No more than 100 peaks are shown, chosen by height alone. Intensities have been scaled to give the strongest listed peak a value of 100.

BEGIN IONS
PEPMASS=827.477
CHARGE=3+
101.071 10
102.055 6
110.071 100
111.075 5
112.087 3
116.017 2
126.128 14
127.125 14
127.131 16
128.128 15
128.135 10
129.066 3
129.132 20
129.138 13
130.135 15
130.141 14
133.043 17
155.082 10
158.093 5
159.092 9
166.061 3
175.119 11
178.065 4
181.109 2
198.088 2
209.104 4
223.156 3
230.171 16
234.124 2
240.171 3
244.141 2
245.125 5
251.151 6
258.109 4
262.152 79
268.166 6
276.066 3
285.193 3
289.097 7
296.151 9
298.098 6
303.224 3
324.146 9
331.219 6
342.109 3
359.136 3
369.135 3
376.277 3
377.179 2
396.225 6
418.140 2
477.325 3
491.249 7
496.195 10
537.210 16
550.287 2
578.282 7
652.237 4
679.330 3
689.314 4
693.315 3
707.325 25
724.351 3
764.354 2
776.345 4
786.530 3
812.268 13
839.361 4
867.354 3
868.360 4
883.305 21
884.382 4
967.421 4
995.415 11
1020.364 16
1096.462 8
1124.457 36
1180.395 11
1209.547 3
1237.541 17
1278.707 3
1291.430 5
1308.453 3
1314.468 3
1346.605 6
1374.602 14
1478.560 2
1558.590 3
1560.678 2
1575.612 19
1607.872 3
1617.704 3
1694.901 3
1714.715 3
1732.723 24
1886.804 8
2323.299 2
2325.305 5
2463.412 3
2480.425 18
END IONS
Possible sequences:
#1 (tmt)-TSTNSSK(tmt)NLSESPVITK(tmt) | 90%
PTMs: a TMT 6/10/11-plex tag on the N-terminus, a TMT 6/10/11-plex tag on K7 and a TMT 6/10/11-plex tag on K17
Theoretical neutral mass: 2479.4102 Da
Intensity explained: 22%
Protein match: Nucleosome-remodeling factor subunit BPTF (BPTF, Q12830)
Measured neutral mass: 2479.409 Da
Matched peaks: tag reporter at 129.13, p at 2480.43, tag reporter at 127.13, intact tag at 230.17, tag reporter at 128.13, tag reporter at 130.14, tag reporter at 130.14, tag reporter at 127.13, tag reporter at 126.13, tag reporter at 129.14, tag reporter at 128.14, b1 at 331.22, imm E at 102.06, y2 at 477.33, y5 at 786.53, b11 at 1607.87, y1 at 376.28, b12 at 1694.90, b8 at 1278.71, a1 at 303.22

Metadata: Organism of origin: Homo sapiens. The sample: strain: iPSC line with NKX2-1 GFP and SFTPC tdTomato reporters; material: iPSC-derived alveolar epithelial type 2 cells; genotype: doxycycline-inducible KRAS G12D in AAVS1; extract: whole proteome; tmt mix: doxycycline vs vehicle. Digested with trypsin. The instrument in this experiment was Q Exactive HF-X. These are deconvoluted peaks, so an ion of higher charge, the precursor included, can appear at its 1+ m/z.